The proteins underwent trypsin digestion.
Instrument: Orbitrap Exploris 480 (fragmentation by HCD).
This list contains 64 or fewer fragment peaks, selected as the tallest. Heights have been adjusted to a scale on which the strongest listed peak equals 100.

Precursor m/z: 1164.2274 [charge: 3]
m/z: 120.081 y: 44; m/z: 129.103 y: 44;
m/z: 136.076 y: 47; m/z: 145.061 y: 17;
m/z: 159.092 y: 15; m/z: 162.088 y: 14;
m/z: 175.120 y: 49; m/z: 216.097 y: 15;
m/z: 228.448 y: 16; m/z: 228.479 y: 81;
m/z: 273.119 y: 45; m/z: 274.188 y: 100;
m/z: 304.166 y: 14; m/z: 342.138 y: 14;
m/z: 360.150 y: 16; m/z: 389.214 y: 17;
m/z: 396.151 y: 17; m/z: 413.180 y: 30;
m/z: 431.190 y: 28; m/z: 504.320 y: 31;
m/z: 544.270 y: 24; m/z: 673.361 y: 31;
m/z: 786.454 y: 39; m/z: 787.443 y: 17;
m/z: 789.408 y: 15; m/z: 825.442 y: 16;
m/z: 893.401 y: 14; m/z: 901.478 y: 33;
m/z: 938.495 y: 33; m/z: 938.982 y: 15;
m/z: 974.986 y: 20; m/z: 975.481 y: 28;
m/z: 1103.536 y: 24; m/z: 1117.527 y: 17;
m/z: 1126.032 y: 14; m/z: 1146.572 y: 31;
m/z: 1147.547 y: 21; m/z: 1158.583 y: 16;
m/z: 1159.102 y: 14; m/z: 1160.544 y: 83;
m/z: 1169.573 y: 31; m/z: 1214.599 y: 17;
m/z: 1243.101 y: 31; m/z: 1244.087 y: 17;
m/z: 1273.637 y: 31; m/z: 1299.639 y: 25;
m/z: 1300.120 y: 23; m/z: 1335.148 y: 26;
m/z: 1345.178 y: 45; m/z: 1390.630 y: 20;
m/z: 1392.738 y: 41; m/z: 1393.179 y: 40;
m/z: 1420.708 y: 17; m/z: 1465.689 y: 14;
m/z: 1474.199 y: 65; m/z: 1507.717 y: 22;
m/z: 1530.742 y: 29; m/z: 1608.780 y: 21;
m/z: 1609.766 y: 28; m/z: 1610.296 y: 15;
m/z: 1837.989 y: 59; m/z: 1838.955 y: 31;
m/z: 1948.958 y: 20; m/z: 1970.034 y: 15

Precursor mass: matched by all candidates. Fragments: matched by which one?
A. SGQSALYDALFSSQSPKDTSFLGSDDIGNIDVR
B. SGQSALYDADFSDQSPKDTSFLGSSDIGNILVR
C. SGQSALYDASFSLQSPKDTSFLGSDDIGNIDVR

A; SGQSALYDALFSSQSPKDTSFLGSDDIGNIDVR. Matched b and y ions by option: 28 for A, 13 for B and 25 for C.

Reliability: 0.99
Ions assigned:
120.081 imm F
136.076 imm Y
145.061 b2
175.120 y1
216.097 int(QS)
273.119 b3
274.188 y2
342.138 b4-H2O
360.150 b4
389.214 y3
413.180 b5-H2O
431.190 b5
544.270 b6
673.361 y6
786.454 y7
893.401 b9
901.478 y8
974.986 y18^2
975.481 y18^2 isotope
1103.536 y10
1117.527 y21-NH3^2
1126.032 y21^2
1160.544 y11
1169.573 y22^2
1243.101 y23^2
1273.637 y12
1299.639 y24^2
1335.148 y25^2
1420.708 y13
1465.689 y27-NH3^2
1474.199 y27^2
1507.717 y14
1530.742 y28^2
1608.780 y15
1609.766 y30^2
1948.958 y18